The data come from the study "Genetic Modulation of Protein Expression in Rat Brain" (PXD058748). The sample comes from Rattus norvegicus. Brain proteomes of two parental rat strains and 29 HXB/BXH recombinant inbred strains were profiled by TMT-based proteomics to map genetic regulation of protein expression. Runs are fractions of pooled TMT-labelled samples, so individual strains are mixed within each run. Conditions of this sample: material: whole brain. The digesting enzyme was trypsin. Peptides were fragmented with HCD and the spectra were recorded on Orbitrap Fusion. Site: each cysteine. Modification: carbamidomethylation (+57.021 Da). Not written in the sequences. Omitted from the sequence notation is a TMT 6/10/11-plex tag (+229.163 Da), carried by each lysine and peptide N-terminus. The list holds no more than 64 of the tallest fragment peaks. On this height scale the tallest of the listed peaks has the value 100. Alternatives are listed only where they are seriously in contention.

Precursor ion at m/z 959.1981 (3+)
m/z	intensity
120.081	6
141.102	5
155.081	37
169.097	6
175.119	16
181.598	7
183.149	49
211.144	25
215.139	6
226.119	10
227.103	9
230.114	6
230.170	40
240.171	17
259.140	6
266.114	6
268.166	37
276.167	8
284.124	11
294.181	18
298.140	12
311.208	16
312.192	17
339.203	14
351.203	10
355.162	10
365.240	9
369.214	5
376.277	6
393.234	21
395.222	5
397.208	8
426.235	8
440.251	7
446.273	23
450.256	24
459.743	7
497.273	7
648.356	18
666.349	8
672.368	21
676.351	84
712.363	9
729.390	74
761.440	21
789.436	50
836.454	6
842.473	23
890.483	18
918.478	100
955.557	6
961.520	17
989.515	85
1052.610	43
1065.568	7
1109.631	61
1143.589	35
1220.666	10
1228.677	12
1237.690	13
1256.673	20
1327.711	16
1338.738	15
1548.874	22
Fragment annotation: 175.119 is y1; 276.167 is y2; 446.273 is y4; 672.368 is y6; 729.390 is y7; 842.473 is y8; 955.557 is y9; 1052.610 is y10; 1109.631 is y11; 1237.690 is y12; 1338.738 is y13; 1548.874 is y15; 393.234 is b1; 450.256 is b2; 676.351 is b4; 789.436 is b5; 918.478 is b6; 989.515 is b7; 1143.589 is b9; 1256.673 is b10; 1327.711 is b11; 259.140 is y2-NH3; 712.363 is y7-NH3; 1220.666 is y12-NH3; 365.240 is a1; 648.356 is a4; 761.440 is a5; 890.483 is a6; 961.520 is a7; 1228.677 is a10; 141.102 is internal-AP-CO; 155.081 is internal-GP; 169.097 is internal-AP; 183.149 is internal-PL-CO; 211.144 is internal-PL; 215.139 is internal-LT; 226.119 is internal-APG; 227.103 is internal-PE; 230.114 is internal-TQ; 266.114 is internal-GPE-H2O; 268.166 is internal-PGL; 284.124 is internal-GPE; 294.181 is internal-PLT-H2O; 298.140 is internal-EAP; 312.192 is internal-PLT; 339.203 is internal-APGL; 355.162 is internal-EAPG; 397.208 is internal-GPEI; 440.251 is internal-PLTQ; 497.273 is internal-PLTQG; 230.170 is tag ion
Candidate peptides:
  YGPEIEAPGLAPLTQGPLLGPEAVTR (99%)
Modified residues: only the fixed ones
Monoisotopic mass: 2874.5694 Da
Precursor error: +1.1 ppm
Share of listed intensity explained: 92%
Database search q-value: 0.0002
Taxon: Rattus norvegicus